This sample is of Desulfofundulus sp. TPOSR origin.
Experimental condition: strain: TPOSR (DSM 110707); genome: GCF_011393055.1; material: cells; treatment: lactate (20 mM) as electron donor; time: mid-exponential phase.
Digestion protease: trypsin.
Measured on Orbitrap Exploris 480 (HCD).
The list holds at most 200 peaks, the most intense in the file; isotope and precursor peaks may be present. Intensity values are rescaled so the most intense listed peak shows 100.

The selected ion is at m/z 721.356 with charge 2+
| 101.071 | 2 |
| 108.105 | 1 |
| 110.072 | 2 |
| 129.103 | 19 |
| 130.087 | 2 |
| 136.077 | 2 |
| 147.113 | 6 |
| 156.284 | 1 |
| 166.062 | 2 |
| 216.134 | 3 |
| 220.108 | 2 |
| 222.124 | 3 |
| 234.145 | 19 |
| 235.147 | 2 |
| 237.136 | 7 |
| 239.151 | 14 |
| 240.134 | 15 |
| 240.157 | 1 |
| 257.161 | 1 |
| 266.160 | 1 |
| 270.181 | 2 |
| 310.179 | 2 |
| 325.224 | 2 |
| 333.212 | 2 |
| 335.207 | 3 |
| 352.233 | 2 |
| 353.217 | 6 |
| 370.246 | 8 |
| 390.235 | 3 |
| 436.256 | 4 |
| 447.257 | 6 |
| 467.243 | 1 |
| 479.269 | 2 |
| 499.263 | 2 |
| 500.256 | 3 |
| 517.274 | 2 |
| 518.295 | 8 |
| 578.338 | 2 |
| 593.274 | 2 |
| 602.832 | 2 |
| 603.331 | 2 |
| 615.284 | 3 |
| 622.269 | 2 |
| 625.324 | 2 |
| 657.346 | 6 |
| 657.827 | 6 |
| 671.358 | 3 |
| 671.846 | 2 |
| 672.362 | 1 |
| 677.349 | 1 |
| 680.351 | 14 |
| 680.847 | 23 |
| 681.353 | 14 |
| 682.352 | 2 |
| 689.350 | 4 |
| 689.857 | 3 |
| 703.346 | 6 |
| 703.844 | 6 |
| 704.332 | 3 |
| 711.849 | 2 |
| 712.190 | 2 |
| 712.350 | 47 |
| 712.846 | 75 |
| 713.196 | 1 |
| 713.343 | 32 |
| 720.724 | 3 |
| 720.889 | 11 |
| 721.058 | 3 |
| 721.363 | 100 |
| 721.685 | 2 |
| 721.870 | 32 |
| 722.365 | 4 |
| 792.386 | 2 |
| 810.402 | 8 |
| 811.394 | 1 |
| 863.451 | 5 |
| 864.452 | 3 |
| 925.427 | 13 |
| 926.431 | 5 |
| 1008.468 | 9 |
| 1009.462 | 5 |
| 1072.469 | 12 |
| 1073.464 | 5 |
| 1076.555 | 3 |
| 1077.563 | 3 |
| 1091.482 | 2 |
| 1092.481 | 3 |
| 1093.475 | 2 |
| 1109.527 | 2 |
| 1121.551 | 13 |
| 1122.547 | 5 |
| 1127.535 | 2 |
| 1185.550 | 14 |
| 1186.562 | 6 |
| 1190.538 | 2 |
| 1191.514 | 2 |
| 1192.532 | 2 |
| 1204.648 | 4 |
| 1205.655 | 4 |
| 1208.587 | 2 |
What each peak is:
mz,ion
101.071,a1
129.103,y1-H2O
130.087,y1-NH3
136.077,Imm-Y
147.113,y1
216.134,y2-H2O
234.145,y2
235.147,y2 isotope
239.151,b2-H2O
240.134,b2-NH3
240.157,b2-H2O isotope
257.161,b2
333.212,y3
352.233,b3-H2O
353.217,b3-NH3
370.246,b3
390.235,y4
447.257,y5
499.263,b4-H2O
500.256,b4-NH3
517.274,b4
518.295,y6
593.274,y11++
615.284,b5-NH3
712.350,precursor-H2O++
712.846,precursor-NH3++
713.343,precursor-NH3++ isotope
792.386,y8-H2O
810.402,y8
925.427,y9
926.431,y9 isotope
1008.468,y10-CH4SO
1009.462,y10-CH4SO isotope
1072.469,y10
1073.464,y10 isotope
1091.482,b10-H2O
1092.481,b10-NH3
1093.475,b10-NH3 isotope
1121.551,y11-CH4SO
1122.547,y11-CH4SO isotope
1185.550,y11
1186.562,y11 isotope
1190.538,b11-H2O
Sequence: QKIM[Oxidation]DEYAGGVSK (confident, 99%)
Cleavages seen: 10 of 12 | Observed mass: 1440.697 Da | Peptide ends: one end was not made by the enzyme | Order not shown by the fragments: Q1-K2, E6-Y7